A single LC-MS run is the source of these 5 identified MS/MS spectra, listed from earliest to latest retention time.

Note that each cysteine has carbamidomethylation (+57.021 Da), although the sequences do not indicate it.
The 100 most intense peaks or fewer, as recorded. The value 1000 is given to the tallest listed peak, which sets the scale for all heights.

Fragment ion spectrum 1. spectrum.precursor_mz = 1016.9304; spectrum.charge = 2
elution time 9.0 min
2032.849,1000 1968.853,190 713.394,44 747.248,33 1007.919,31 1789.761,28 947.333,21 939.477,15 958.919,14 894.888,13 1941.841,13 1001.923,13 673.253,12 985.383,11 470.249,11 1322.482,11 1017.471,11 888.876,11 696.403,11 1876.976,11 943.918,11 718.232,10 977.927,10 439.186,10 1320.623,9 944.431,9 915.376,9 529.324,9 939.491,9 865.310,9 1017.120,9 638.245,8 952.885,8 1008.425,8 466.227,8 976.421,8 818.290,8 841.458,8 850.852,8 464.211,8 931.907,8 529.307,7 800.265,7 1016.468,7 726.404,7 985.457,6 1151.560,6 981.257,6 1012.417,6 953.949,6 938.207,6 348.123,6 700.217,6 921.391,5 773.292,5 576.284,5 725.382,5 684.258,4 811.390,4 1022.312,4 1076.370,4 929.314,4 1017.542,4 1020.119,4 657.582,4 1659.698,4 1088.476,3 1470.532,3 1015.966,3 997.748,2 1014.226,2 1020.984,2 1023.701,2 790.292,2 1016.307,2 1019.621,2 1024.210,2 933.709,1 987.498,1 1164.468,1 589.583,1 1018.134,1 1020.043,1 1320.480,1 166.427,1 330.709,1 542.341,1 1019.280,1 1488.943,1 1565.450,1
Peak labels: 529.307 -> y4, 713.394 -> y6, 939.477 -> y8, 470.249 -> y8^2, 1659.698 -> y14, 894.888 -> y15^2, 747.248 -> b6, 818.290 -> b7, 947.333 -> b8, 1320.480 -> b11, 439.186 -> b4-CH4SO, 800.265 -> b7-H2O, 929.314 -> b8-H2O, 1076.370 -> b9-H2O, 790.292 -> a7, 1007.919 -> precursor-H2O^2, 2032.849 -> precursor, 1008.425 -> precursor-H2O^2 M+1
Proposed sequence: M(ox)PEEEDAEM(ox)PEPSPERK
Estimated probability: 90%
Close rivals: none
Mods: oxidation on M1 and oxidation on M9 | Chemical formula: C82H129N21O35S2 | Share of listed intensity explained: 66% | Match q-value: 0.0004 | Observed mass: 2031.846 Da

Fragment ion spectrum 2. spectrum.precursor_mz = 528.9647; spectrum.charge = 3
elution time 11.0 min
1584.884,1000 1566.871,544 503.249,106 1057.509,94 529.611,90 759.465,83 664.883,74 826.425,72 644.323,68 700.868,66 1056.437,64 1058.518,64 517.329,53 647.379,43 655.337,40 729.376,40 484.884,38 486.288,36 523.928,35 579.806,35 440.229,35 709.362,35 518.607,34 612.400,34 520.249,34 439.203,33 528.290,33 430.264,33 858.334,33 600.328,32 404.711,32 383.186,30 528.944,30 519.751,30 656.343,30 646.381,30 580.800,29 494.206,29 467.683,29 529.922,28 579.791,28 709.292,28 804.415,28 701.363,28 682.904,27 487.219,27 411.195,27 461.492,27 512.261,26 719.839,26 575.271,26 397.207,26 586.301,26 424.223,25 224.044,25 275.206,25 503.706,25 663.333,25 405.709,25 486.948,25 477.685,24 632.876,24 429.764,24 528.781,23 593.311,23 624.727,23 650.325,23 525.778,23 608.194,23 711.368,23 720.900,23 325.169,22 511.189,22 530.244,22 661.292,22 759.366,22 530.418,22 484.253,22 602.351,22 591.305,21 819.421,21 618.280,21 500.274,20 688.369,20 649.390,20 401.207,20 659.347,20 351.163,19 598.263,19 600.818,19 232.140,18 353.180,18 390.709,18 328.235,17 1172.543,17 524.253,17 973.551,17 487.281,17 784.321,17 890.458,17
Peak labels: 275.206 -> y2, 517.329 -> y4, 646.381 -> y5, 759.465 -> y6, 429.764 -> y7^2, 973.551 -> y8, 600.328 -> y10^2, 826.425 -> b7, 709.362 -> b6-H2O, 404.711 -> b7-H2O^2, 525.778 -> b9-H2O^2, 711.368 -> b12-NH3^2, 1584.884 -> precursor
Proposed sequence: EKKPEDVIELEKK
Estimated probability: 90%
Close rivals: none
Mods: none | Chemical formula: C70H121N17O24 | Share of listed intensity explained: 31% | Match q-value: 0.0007 | Observed mass: 1583.872 Da

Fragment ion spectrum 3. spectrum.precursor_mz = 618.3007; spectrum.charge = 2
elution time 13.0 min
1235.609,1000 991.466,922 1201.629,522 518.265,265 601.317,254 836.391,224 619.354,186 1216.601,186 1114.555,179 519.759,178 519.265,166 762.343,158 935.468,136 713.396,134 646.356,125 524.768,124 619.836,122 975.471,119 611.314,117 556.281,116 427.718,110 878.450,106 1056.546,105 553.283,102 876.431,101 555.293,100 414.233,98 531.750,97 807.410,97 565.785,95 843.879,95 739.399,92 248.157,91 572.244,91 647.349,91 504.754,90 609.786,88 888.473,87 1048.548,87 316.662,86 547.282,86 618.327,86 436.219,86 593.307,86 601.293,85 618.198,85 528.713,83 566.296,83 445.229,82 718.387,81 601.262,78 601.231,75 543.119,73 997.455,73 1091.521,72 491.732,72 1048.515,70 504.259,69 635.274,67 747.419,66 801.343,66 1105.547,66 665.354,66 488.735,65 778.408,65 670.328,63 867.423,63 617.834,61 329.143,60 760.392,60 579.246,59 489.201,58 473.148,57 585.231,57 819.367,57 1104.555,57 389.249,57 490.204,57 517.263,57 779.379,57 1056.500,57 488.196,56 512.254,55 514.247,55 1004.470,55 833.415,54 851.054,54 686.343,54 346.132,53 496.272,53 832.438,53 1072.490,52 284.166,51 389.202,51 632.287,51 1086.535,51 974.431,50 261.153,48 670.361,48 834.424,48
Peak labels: 389.249 -> y3, 646.356 -> y5, 876.431 -> y7, 991.466 -> y8, 1104.555 -> y9, 489.201 -> b4, 974.431 -> y8-NH3, 1086.535 -> y9-H2O, 572.244 -> b5-H2O, 609.786 -> precursor-NH3^2
Proposed sequence: MIDETQETLR
Estimated probability: 99%
Close rivals: none
Mods: none | Chemical formula: C50H86N14O20S | Share of listed intensity explained: 15% | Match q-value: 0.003 | Observed mass: 1234.587 Da

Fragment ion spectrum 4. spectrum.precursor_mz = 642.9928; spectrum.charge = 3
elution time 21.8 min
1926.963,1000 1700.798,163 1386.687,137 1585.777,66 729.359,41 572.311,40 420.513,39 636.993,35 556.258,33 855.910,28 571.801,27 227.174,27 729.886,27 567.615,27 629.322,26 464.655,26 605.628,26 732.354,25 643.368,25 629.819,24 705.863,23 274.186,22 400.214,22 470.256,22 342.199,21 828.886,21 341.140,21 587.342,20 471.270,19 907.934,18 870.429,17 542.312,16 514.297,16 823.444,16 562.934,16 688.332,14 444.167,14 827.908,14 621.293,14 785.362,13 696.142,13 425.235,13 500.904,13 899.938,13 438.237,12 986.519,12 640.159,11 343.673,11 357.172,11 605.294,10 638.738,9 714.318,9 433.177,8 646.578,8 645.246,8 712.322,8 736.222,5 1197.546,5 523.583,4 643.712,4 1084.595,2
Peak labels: 274.186 -> y2, 571.801 -> y10^2, 629.322 -> y11^2, 1386.687 -> y12, 729.359 -> y13^2, 1585.777 -> y14, 1700.798 -> y15, 605.294 -> y16^3, 227.174 -> b2, 342.199 -> b3, 470.256 -> b4, 785.362 -> b7, 636.993 -> precursor-H2O^3, 1926.963 -> precursor, 357.172 -> internal-LDQ, 444.167 -> internal-DQAE, 629.819 -> y11^2 M+1
Proposed sequence: LLDQAEDPANRPAFDVR
Estimated probability: 90%
Close rivals: none
Mods: none | Chemical formula: C83H131N25O28 | Share of listed intensity explained: 69% | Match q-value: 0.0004 | Observed mass: 1925.957 Da

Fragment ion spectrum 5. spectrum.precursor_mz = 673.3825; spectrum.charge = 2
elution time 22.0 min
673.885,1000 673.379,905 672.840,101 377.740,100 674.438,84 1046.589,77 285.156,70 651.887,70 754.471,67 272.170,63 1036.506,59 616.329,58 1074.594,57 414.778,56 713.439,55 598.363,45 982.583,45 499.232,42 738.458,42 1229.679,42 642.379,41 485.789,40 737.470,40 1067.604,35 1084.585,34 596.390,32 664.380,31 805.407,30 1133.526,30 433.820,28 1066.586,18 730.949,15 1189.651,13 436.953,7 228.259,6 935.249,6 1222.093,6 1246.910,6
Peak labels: 272.170 -> y2, 754.471 -> y6, 377.740 -> y6^2, 982.583 -> y8, 805.407 -> b7, 1074.594 -> b9, 1066.586 -> y9-NH3, 1229.679 -> y10-NH3, 664.380 -> precursor-H2O^2
Proposed sequence: VYTDINVLRPR
Estimated probability: 90%
Close rivals: none
Mods: none | Chemical formula: C60H100N18O17 | Share of listed intensity explained: 13% | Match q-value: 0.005 | Observed mass: 1344.750 Da

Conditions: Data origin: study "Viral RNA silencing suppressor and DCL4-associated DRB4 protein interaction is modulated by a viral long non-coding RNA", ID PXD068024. Sample origin: Nicotiana benthamiana. Sample details: material: leaf; treatment: TurboID-EYFP-p14 (bait); extract: streptavidin enrichment of biotinylated proteins; dose: 200 µM biotin; time: 40 h post-infiltration plus 6 h biotin; method: timsTOF Pro 2, DDA. Digestion enzyme: trypsin.